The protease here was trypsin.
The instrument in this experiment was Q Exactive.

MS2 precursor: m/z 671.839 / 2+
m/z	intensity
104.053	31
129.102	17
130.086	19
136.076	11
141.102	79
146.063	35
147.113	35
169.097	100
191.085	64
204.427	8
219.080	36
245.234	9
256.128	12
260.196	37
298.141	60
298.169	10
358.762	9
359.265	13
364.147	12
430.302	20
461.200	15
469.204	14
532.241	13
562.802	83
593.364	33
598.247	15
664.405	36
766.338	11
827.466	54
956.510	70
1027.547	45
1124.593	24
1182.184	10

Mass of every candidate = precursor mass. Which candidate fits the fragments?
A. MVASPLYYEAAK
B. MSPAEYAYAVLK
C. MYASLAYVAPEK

MSPAEYAYAVLK (B). Compare the matched b and y ions: 1 for A, 12 for B and 1 for C.

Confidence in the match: firm, 99%
Explained peaks:
m/z 147.113: y1
m/z 260.196: y2
m/z 359.265: y3
m/z 430.302: y4
m/z 593.364: y5
m/z 664.405: y6
m/z 827.466: y7
m/z 956.510: y8
m/z 1027.547: y9
m/z 1124.593: y10
m/z 562.802: y10²⁺
m/z 219.080: b2
m/z 129.102: y1-H2O
m/z 130.086: y1-NH3
m/z 191.085: a2
m/z 141.102: int. PA-CO
m/z 169.097: int. PA
m/z 256.128: int. SPA
m/z 298.141: int. PAE
m/z 364.147: int. AEY
m/z 461.200: int. PAEY
m/z 532.241: int. PAEYA
m/z 104.053: immonium M
m/z 136.076: immonium Y